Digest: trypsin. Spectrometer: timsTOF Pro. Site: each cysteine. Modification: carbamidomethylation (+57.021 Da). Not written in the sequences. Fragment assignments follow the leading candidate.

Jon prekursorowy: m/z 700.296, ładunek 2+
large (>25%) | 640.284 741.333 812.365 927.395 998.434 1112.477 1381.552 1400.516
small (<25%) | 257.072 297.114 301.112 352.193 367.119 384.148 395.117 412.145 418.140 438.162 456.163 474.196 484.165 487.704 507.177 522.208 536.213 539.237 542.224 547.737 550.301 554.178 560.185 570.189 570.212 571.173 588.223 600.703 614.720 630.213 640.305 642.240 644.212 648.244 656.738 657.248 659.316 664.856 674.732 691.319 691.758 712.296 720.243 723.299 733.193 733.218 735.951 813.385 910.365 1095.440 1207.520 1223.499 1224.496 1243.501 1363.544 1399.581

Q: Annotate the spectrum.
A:
927.395: y8
741.333: y6
998.434: y9
812.365: y7
640.284: y5
1112.477: y10
539.237: y4
1399.581: precursor
642.240: b7-NH3
522.208: y4-NH3
588.223: b6
384.148: b4-H2O
1224.496: y11-NH3
570.212: b6-H2O
910.365: y8-NH3
301.112: int NAD
1095.440: y10-NH3
1223.499: y11-H2O
547.737: y10-H2O++

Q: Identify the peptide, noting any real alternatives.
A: GTENADATTCGFR
Conf.: very strong

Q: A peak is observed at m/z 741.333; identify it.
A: That peak, m/z 741.333, is y6: the last 6 residues (TTCGFR), charge 1+.

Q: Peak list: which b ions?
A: b6.

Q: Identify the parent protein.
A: Retinoic acid receptor responder protein 2 (A0A8C2E6I9, Cyprinus carpio), residues 85 to 97; the same sequence is also encoded elsewhere (other genes: 2).

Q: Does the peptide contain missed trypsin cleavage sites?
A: There are none.